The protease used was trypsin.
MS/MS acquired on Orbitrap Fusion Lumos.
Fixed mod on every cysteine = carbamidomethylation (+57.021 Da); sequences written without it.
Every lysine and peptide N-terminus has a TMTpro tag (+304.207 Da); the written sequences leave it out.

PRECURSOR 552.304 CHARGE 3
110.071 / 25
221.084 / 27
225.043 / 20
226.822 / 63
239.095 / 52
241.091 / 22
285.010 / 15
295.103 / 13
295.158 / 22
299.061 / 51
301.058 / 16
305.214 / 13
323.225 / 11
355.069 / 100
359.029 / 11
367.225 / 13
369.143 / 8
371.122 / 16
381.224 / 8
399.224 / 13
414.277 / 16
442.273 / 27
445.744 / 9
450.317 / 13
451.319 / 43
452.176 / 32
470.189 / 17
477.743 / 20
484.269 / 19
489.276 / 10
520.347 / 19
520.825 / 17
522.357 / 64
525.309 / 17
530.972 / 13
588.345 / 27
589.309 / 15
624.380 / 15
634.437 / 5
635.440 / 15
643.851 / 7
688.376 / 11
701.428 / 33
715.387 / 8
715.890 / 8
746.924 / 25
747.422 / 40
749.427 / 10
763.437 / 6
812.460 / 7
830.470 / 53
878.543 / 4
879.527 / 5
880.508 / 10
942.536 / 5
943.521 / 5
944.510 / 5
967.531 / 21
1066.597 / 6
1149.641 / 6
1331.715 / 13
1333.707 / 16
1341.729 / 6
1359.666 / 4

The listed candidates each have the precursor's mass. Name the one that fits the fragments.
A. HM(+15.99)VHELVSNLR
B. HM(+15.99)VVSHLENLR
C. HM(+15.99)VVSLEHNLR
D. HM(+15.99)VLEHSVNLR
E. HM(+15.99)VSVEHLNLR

HM(+15.99)VHELVSNLR, candidate A. Matched fragment ions of the b and y series: 12 for A, 7 for B, 7 for C, 8 for D and 8 for E.

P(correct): 99%
Annotated peaks: 489.276 = y4+ | 588.345 = y5+ | 701.428 = y6+ | 830.470 = y7+ | 967.531 = y8+ | 484.269 = y8++ | 1066.597 = y9+ | 442.273 = b1+ | 589.309 = b2+ | 295.158 = b2++ | 688.376 = b3+ | 477.743 = b5++ | 812.460 = y7-H2O+ | 1149.641 = y10-CH4SO+ | 525.309 = b2-CH4SO+ | 624.380 = b3-CH4SO+ | 414.277 = a1+ | 530.972 = precursor-CH4SO+++ | 110.071 = H immonium | 305.214 = tag ion